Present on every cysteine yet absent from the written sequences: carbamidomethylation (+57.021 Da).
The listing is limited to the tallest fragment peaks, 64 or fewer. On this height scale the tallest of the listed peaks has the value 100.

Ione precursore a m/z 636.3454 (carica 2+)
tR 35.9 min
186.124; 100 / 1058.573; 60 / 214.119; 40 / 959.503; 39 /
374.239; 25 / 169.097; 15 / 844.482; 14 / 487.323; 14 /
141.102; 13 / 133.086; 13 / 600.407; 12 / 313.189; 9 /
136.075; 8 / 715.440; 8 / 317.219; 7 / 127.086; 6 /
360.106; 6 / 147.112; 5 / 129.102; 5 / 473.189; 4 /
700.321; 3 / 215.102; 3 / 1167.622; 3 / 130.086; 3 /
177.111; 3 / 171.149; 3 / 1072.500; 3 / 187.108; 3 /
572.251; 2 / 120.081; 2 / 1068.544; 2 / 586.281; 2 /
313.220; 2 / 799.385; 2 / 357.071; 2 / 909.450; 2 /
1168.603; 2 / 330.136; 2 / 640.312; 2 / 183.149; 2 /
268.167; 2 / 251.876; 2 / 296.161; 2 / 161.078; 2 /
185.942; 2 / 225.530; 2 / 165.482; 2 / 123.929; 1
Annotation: 129.102 = y1-H2O, 130.086 = y1-NH3, 147.112 = y1, 186.124 = a2, 187.108 = internal-VD-CO, 214.119 = b2, 215.102 = internal-VD, 296.161 = b3-NH3, 313.189 = b3, 317.219 = y3, 360.106 = internal-DED, 374.239 = y4, 473.189 = internal-DEDL, 487.323 = y5, 600.407 = y6, 715.440 = y7, 844.482 = y8, 959.503 = y9, 1058.573 = y10
Possible peptides:
* NVVDEDLLGGIK | 99%
Molecular formula: C55H94N14O20; Share of listed intensity explained: 77%; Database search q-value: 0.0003; Observed mass: 1270.676 Da; Order not shown by the fragments: N1-V2, G10-I11

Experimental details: The protease here was trypsin. Recorded with HCD fragmentation (instrument: Q Exactive HF).